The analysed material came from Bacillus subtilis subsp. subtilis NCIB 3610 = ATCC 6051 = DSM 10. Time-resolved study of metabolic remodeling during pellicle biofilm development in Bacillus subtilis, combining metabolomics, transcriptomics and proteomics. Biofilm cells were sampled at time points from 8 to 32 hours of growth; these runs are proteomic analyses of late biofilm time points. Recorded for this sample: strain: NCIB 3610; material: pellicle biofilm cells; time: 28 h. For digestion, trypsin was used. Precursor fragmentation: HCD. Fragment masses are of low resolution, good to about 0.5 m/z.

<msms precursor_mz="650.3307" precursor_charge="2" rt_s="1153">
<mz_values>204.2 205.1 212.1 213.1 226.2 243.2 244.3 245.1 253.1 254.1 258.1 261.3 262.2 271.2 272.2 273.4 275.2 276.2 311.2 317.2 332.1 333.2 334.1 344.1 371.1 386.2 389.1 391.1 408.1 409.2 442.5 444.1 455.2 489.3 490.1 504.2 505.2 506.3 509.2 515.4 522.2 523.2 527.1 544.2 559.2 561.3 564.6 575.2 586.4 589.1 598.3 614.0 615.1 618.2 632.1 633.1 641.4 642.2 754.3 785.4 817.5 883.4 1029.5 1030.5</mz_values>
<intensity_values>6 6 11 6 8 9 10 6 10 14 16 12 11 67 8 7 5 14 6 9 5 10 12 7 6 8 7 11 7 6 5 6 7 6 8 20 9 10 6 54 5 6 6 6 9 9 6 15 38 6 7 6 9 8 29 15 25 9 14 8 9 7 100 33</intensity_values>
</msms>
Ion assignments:
y2 +EK 276.2
y4 +DI 504.2
y5 +A 575.2
y7 +NK 817.5
y9 +PD 1029.5
y9++ 515.4
b3 +NGV 271.2
y2-H2O 258.1
b3-H2O 253.1
b3-NH3 254.1
a3 243.2
a5 455.2
a9 883.4
prec-H2O++ 641.4
y4 M+1 505.2
y9 M+1 1030.5
Proposed peptides:
1. NGVPDNKADIEK (confidence 99%)
Mods: none; Formula: C54H90N16O21; Explained intensity: 49%; Bond coverage: 5 of 11; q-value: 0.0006; Taxon: Bacillus subtilis; Residues whose order the peaks leave open: N1-V3, P4-D5, N6-K7, D9-I10, E11-K12